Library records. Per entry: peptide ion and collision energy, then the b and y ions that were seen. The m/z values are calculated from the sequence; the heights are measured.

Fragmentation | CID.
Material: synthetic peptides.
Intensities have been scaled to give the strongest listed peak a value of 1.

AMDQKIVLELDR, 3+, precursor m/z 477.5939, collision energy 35
[
175.119|0.125 [y1]
203.085|0.122 [b2]
266.640|0.014 [y4++]
287.636|0.002 [b5++]
290.146|0.079 [y2]
318.112|0.053 [b3]
323.182|0.211 [y5++]
344.178|0.041 [b6++]
372.716|0.063 [y6++]
393.713|0.199 [b7++]
403.230|0.212 [y3]
446.170|0.034 [b4]
450.255|0.209 [b8++]
493.306|0.047 [y8++]
514.776|0.164 [b9++]
532.273|0.319 [y4]
557.335|0.129 [y9++]
571.318|0.028 [b10++]
574.265|0.058 [b5]
614.848|1.000 [y10++]
628.831|0.018 [b11++]
645.357|0.334 [y5]
680.369|0.064 [y11++]
687.349|0.117 [b6]
744.425|0.034 [y6]
786.418|0.148 [b7]
857.509|0.009 [y7]
899.502|0.029 [b8]
985.604|0.002 [y8]
1028.544|0.011 [b9]
]

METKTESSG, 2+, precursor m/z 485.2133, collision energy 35
[
163.071|0.026 [y2]
250.103|0.035 [y3]
261.090|0.400 [b2]
296.144|0.003 [b5++]
304.648|0.009 [y6++]
355.172|0.008 [y7++]
360.665|0.008 [b6++]
362.138|0.056 [b3]
379.146|0.009 [y4]
404.181|0.030 [b7++]
419.693|0.013 [y8++]
447.697|0.118 [b8++]
480.194|0.003 [y5]
490.233|0.002 [b4]
591.281|0.008 [b5]
608.289|0.098 [y6]
709.336|1.000 [y7]
720.323|0.079 [b6]
807.355|0.077 [b7]
838.379|0.209 [y8]
894.387|0.005 [b8]
]

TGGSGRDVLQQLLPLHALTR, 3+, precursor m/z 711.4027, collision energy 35
[
216.098|0.001 [b3]
276.167|0.006 [y2]
299.177|0.049 [y5++]
303.130|0.002 [b4]
316.143|0.003 [b7++]
355.719|0.012 [y6++]
365.678|0.003 [b8++]
389.251|0.023 [y3]
404.245|0.180 [y7++]
422.220|0.012 [b9++]
460.288|0.106 [y4]
460.787|0.106 [y8++]
486.249|0.065 [b10++]
516.253|0.010 [b6]
517.329|0.013 [y9++]
550.278|0.327 [b11++]
581.359|0.015 [y10++]
597.347|0.167 [y5]
606.820|0.243 [b12++]
631.279|0.025 [b7]
645.388|0.031 [y11++]
663.362|0.127 [b13++]
730.348|0.038 [b8]
751.464|0.011 [y13++]
768.431|0.010 [b15++]
807.484|1.000 [y7]
836.960|0.053 [b16++]
843.432|0.082 [b9]
872.479|0.031 [b17++]
915.539|0.012 [y16++]
920.568|0.180 [y8]
929.021|0.024 [b18++]
959.055|0.012 [y17++]
971.490|0.082 [b10]
1016.077|0.002 [y19++]
1033.652|0.054 [y9]
1099.549|0.040 [b11]
1161.710|0.027 [y10]
1212.633|0.047 [b12]
1289.769|0.001 [y11]
1325.717|0.084 [b13]
1535.854|0.003 [b15]
]

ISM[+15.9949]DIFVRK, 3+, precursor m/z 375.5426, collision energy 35
[
147.113|0.017 [y1]
152.111|0.001 [y2++]
201.123|0.098 [b2]
275.179|0.118 [y4++]
303.214|0.029 [y2]
331.721|0.724 [y5++]
348.159|0.030 [b3]
389.235|0.033 [y6++]
402.282|0.113 [y3]
463.186|1.000 [b4]
489.758|0.023 [b8++]
549.351|0.126 [y4]
576.270|0.042 [b5]
662.435|0.025 [y5]
723.338|0.005 [b6]
777.462|0.014 [y6]
822.407|0.001 [b7]
]

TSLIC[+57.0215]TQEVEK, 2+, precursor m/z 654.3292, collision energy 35
[
189.087|0.007 [b2]
276.155|0.039 [y2]
302.171|0.143 [b3]
316.666|0.001 [y5++]
367.190|0.001 [y6++]
375.224|0.050 [y3]
415.255|0.154 [b4]
447.205|0.032 [y7++]
504.266|0.150 [y4]
560.289|0.300 [y9++]
575.286|0.047 [b5]
603.805|0.035 [y10++]
632.325|0.091 [y5]
676.333|0.014 [b6]
733.373|0.243 [y6]
804.392|0.032 [b7]
893.403|1.000 [y7]
933.435|0.030 [b8]
1006.487|0.382 [y8]
1032.503|0.054 [b9]
1119.571|0.083 [y9]
1161.546|0.069 [b10]
1206.604|0.004 [y10]
]

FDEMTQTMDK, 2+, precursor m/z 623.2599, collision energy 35
[
262.140|0.136 [y2]
263.103|0.445 [b2]
311.647|0.002 [y5++]
362.171|0.017 [y6++]
392.145|0.399 [b3]
393.180|0.187 [y3]
492.212|0.066 [y8++]
494.228|0.523 [y4]
523.186|0.292 [b4]
549.726|0.026 [y9++]
723.334|1.000 [y6]
752.292|0.148 [b6]
853.340|0.083 [b7]
854.375|0.605 [y7]
983.417|0.838 [y8]
984.380|0.336 [b8]
1098.444|0.143 [y9]
1099.407|0.148 [b9]
]

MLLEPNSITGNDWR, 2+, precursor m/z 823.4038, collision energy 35
[
245.132|0.038 [b2]
358.216|0.079 [b3]
361.198|0.123 [y2]
431.214|0.014 [y7++]
476.225|0.024 [y3]
487.258|0.192 [b4]
580.278|0.281 [y10++]
584.311|0.025 [b5]
590.268|0.027 [y4]
644.799|0.077 [y11++]
647.290|0.120 [y5]
698.354|0.043 [b6]
701.341|0.152 [y12++]
748.337|0.271 [y6]
757.884|0.082 [y13++]
785.386|0.098 [b7]
861.421|0.076 [y7]
898.470|0.127 [b8]
948.453|0.023 [y8]
999.518|0.042 [b9]
1056.539|0.081 [b10]
1062.496|0.054 [y9]
1159.549|1.000 [y10]
1170.582|0.068 [b11]
1285.609|0.083 [b12]
1288.592|0.197 [y11]
1401.676|0.034 [y12]
1471.689|0.034 [b13]
1514.760|0.005 [y13]
]

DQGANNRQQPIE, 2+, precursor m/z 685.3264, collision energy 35
[
244.093|0.020 [b2]
261.145|0.022 [y2]
301.114|0.010 [b3]
358.197|0.463 [y3]
372.151|0.014 [b4]
378.673|0.002 [b7++]
442.702|0.005 [b8++]
442.733|0.005 [y7++]
486.194|0.053 [b5]
486.256|0.053 [y4]
499.754|0.005 [y8++]
506.731|0.071 [b9++]
535.273|0.002 [y9++]
555.258|0.094 [b10++]
563.784|0.069 [y10++]
600.237|0.013 [b6]
611.800|0.677 [b11++]
614.314|0.021 [y5]
627.813|0.060 [y11++]
756.338|0.043 [b7]
770.416|0.046 [y6]
884.397|0.158 [b8]
884.458|0.158 [y7]
998.501|0.077 [y8]
1012.456|1.000 [b9]
1069.538|0.016 [y9]
1109.508|0.010 [b10]
1126.560|0.067 [y10]
1222.592|0.002 [b11]
]

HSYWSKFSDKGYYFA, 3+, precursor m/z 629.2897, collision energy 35
[
194.584|0.005 [b3++]
225.098|0.052 [b2]
237.123|0.127 [y2]
331.140|0.012 [b5++]
388.162|0.041 [b3]
395.188|0.024 [b6++]
400.187|0.066 [y3]
432.200|0.003 [y7++]
468.722|0.089 [b7++]
512.238|0.155 [b8++]
549.251|0.158 [y9++]
563.250|0.114 [y4]
569.751|0.130 [b9++]
574.241|0.099 [b4]
613.298|0.132 [y10++]
620.271|0.328 [y5]
656.814|0.042 [y11++]
661.273|0.217 [b5]
662.309|0.096 [b11++]
743.841|0.161 [b12++]
748.366|0.086 [y6]
749.854|0.108 [y12++]
789.368|0.157 [b6]
825.373|1.000 [b13++]
831.385|0.228 [y13++]
863.393|0.085 [y7]
874.901|0.319 [y14++]
898.907|0.202 [b14++]
936.436|0.015 [b7]
950.425|0.180 [y8]
1023.468|0.014 [b8]
1097.494|0.205 [y9]
1138.495|0.017 [b9]
1225.589|0.006 [y10]
1266.590|0.002 [b10]
1312.621|0.005 [y11]
1323.612|0.001 [b11]
1498.700|0.001 [y12]
]

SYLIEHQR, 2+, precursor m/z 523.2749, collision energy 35
[
175.119|0.062 [y1]
251.103|0.490 [b2]
285.143|0.034 [y4++]
303.178|0.245 [y2]
341.685|0.088 [y5++]
364.187|0.577 [b3]
398.227|1.000 [y6++]
440.236|0.374 [y3]
477.271|0.134 [b4]
479.759|0.104 [y7++]
569.279|0.908 [y4]
606.313|0.057 [b5]
682.363|0.878 [y5]
743.372|0.169 [b6]
795.447|0.444 [y6]
871.431|0.087 [b7]
958.510|0.004 [y7]
]

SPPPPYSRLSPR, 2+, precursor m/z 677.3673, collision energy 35
[
272.172|0.044 [y2]
282.145|0.065 [b3]
358.214|0.022 [y6++]
359.204|0.023 [y3]
379.198|0.004 [b4]
472.288|0.038 [y4]
476.250|0.031 [b5]
488.272|0.039 [y8++]
498.269|0.029 [b9++]
536.799|0.075 [y9++]
541.785|0.040 [b10++]
585.325|1.000 [y10++]
590.311|0.037 [b11++]
628.389|0.026 [y5]
633.851|0.294 [y11++]
639.314|0.016 [b6]
715.421|0.010 [y6]
726.346|0.002 [b7]
878.484|0.024 [y7]
882.447|0.049 [b8]
975.537|0.058 [y8]
995.531|0.039 [b9]
1072.590|0.301 [y9]
1082.563|0.036 [b10]
1169.643|0.267 [y10]
1179.616|0.057 [b11]
1266.695|0.003 [y11]
]